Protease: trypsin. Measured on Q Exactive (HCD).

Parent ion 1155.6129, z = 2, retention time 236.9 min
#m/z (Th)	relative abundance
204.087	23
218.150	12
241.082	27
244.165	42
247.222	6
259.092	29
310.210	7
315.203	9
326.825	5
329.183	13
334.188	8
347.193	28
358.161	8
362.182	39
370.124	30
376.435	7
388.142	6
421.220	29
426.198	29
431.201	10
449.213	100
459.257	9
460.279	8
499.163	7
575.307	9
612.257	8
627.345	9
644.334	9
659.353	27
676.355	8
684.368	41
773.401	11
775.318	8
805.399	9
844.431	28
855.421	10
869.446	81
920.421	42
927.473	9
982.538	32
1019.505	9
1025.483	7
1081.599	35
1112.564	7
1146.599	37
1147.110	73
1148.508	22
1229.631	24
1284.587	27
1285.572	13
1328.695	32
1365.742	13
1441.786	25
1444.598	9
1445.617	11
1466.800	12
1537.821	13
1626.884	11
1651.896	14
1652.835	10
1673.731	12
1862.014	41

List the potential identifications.
(-17.03)-QLHSPINATGNIVIGQGPAGSAPK, probability 99%

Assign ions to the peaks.
- y2, 244.165
- y3, 315.203
- a3, 334.188
- b3, 362.182
- a4, 421.220
- b4-H2O, 431.201
- b4, 449.213
- y5, 459.257
- y7, 627.345
- b6, 659.353
- y8, 684.368
- b7, 773.401
- b8, 844.431
- y10, 869.446
- b9-H2O, 927.473
- y11, 982.538
- y12, 1081.599
- prec-H2O 2+, 1146.599
- prec-NH3 2+, 1147.110
- b12, 1229.631
- b13, 1328.695
- y15, 1365.742
- b14, 1441.786
- y16, 1466.800
- y17, 1537.821
- b16, 1626.884
- y18, 1651.896
- y20, 1862.014

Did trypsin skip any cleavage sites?
No missed sites.

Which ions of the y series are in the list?
y2, y3, y5, y7, y8, y10, y11, y12, y15, y16, y17, y18 and y20.

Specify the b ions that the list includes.
b3, b4, b6, b7, b8, b12, b13, b14 and b16.